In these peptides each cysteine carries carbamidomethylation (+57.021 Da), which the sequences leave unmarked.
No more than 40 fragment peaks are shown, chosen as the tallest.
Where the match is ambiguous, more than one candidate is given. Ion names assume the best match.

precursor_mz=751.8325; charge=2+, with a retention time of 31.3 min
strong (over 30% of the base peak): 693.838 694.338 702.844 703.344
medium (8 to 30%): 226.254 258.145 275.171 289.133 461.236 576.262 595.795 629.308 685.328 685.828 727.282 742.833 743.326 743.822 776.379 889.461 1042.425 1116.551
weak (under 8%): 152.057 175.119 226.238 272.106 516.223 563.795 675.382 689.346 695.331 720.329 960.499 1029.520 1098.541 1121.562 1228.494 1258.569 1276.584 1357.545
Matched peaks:
y(2)	275.171
y(4)	461.236
y(5)	576.262
y(6)	689.346
y(7)	776.379
y(8)	889.461
y(9)	960.499
b(2)	289.133
b(6)	727.282
b(9)	1042.425
b(11)	1228.494
y(2)-NH3	258.145
y(10)-H3PO4	1029.520
y(11)-H3PO4	1116.551
y(12)-H3PO4	1276.584
y(12)-NH3	1357.545
b(2)-NH3	272.106
b(5)-H3PO4	516.223
b(6)-H3PO4	629.308
b(12)-H3PO4	1258.569
prec-H3PO4²⁺	702.844
prec-H2O²⁺	742.833
prec-H3PO4²⁺ isotope	703.344
Matches:
  KCSS[+79.9663]AISLDGEQK (confidence 0.80)
  KCS[+79.9663]SAISLDGEQK (confidence 0.15)
The doubt is over which residue is modified.
Measured neutral mass: 1501.650 Da

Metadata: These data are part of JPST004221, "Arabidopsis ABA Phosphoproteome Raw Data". The sample was obtained from Arabidopsis thaliana. Recorded for this sample: strain: Col-0; genotype: wild type; material: root; treatment: abscisic acid (ABA); dose: 50 µM; time: 0 min; extract: phosphopeptide enrichment (HAMMOC). The digesting enzyme was trypsin. Instrument used: Q Exactive. Fragmentation used: HCD.